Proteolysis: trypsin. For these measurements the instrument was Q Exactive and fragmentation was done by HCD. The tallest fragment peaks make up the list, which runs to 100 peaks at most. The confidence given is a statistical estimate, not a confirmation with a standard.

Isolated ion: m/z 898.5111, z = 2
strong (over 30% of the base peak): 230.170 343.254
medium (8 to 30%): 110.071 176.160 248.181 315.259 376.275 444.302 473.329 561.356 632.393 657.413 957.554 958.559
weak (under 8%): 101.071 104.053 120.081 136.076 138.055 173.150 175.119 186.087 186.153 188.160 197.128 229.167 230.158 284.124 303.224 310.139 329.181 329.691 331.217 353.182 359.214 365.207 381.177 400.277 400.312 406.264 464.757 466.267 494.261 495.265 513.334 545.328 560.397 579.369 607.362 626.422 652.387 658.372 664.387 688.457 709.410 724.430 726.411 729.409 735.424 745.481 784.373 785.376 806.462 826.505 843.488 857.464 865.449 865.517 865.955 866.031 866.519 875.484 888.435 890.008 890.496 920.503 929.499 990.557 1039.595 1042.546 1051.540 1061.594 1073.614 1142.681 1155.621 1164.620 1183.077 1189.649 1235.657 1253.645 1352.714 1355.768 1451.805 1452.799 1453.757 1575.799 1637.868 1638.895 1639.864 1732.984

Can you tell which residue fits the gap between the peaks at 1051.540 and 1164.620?
The observed gap, 113.080, agrees with the residue mass of leucine or isoleucine (L/I), 113.084.

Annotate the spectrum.
imm Q	101.071
imm M	104.053
imm Y	136.076
whole tag	230.170
a1	315.259
b1	343.254
y1	376.275
b2	444.302
y3	561.356
a3	579.369
b3	607.362
y4	632.393
b4	664.387
b5	735.424
y5	745.481
b6	806.462
prec-17(2+)	890.008
b7	920.503
y7	990.557
b8	1051.540
y8	1061.594
b9	1164.620
y10	1189.649
b10	1235.657
y11	1352.714
y12	1453.757

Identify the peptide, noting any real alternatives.
[+229.1629]-ITYGAANMLAGQK[+229.1629]
P(correct): 99%

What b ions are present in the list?
b1, b2, b3, b4, b5, b6, b7, b8, b9 and b10.

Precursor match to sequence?
theoretical_mz=898.5107; error=+0.5 ppm.